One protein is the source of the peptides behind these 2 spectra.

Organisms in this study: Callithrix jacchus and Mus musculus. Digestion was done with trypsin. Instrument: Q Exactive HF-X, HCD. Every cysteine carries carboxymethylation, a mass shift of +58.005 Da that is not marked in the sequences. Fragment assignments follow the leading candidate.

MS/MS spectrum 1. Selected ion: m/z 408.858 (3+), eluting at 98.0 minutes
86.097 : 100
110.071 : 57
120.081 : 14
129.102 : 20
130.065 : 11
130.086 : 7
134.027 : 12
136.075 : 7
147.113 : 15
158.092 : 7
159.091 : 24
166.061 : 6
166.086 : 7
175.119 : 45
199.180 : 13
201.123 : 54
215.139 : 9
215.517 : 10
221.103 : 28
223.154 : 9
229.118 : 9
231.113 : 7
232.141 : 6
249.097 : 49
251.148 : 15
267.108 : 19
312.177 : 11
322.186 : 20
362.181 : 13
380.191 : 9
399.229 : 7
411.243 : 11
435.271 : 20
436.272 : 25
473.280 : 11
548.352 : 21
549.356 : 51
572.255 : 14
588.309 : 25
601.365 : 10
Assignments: {"175.119": "y1", "312.177": "y2", "411.243": "y3", "572.255": "y4", "251.148": "b2", "380.191": "b3", "158.092": "y1-NH3", "362.181": "b3-H2O", "223.154": "a2", "86.097": "L/I immonium", "110.071": "H immonium", "159.091": "W immonium"}
Interpretation: HLESWCVHR
Match confidence: 99%

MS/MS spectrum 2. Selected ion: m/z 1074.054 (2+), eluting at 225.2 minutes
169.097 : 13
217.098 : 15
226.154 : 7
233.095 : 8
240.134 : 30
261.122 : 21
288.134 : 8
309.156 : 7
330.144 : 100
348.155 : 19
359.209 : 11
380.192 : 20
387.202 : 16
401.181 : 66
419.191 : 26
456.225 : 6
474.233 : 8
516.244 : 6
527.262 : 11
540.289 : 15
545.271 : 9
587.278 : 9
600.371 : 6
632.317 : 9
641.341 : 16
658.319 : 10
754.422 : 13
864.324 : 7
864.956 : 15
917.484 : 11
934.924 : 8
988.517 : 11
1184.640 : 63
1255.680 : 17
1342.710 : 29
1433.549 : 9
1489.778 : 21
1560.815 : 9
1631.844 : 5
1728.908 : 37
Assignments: {"540.289": "y4", "641.341": "y5", "754.422": "y6", "917.484": "y7", "988.517": "y8", "1184.640": "y10", "1255.680": "y11", "1342.710": "y12", "1489.778": "y13", "1560.815": "y14", "1631.844": "y15", "1728.908": "y16", "864.956": "y16^2", "261.122": "b2", "348.155": "b3", "419.191": "b4", "516.244": "b5", "587.278": "b6", "658.319": "b7", "330.144": "b3-H2O", "401.181": "b4-H2O", "169.097": "int. AP", "240.134": "int. APA", "387.202": "int. PAAF", "474.233": "int. PAAFS", "545.271": "int. PAAFSA"}
Interpretation: (ac)-AFSAPAAFSAPVAYLTHQQK
Match confidence: 99%

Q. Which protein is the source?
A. NADH dehydrogenase [ubiquinone] 1 beta subcomplex subunit 9 (NDUFB9, F6S3Y1, Callithrix jacchus).

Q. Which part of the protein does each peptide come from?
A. AFSAPAAFSAPVAYLTHQQK (2-21), HLESWCVHR (32-40).

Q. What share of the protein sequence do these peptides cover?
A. Coverage by residue: 29 of 185 (16%).